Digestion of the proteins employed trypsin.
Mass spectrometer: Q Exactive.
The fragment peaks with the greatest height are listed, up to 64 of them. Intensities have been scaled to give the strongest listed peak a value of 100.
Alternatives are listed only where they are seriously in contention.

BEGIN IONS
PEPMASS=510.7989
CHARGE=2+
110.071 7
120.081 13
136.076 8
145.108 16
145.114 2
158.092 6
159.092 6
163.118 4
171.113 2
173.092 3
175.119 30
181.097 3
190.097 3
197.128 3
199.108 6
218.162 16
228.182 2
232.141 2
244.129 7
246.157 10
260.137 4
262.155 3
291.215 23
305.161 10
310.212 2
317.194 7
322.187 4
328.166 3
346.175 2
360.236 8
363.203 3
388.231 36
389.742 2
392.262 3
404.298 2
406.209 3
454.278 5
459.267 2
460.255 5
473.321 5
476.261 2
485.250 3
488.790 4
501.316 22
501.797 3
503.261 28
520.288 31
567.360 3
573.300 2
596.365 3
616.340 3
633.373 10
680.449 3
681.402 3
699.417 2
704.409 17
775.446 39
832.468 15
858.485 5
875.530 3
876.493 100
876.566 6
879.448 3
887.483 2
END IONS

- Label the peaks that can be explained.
  175.119 (y1), 322.187 (y2), 520.288 (y4), 633.373 (y5), 704.409 (y6), 775.446 (y7), 246.157 (b1), 317.194 (b2), 388.231 (b3), 501.316 (b4), 699.417 (b6), 158.092 (y1-NH3), 305.161 (y2-NH3), 406.209 (y3-NH3), 503.261 (y4-NH3), 616.340 (y5-NH3), 681.402 (b6-H2O), 218.162 (a1), 360.236 (a3), 473.321 (a4), 501.797 (p-H2O 2+), 171.113 (int PT-CO), 181.097 (int PT-H2O), 199.108 (int PT), 328.166 (int PTF-H2O), 346.175 (int PTF), 120.081 (immonium F), 145.108 (intact tag)

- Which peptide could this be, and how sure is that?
  [+144.1021]-TAALPTFR
P(correct): 0.99

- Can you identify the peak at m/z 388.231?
  m/z 388.231 = b3; the first 3 residues (TAA), charge 1+.

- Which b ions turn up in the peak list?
  b1, b2, b3, b4 and b6.

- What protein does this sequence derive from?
  Cell cycle control protein 50A (Tmem30a, Q8VEK0), residues 266 to 273; it is shared, with other genes numbering 1.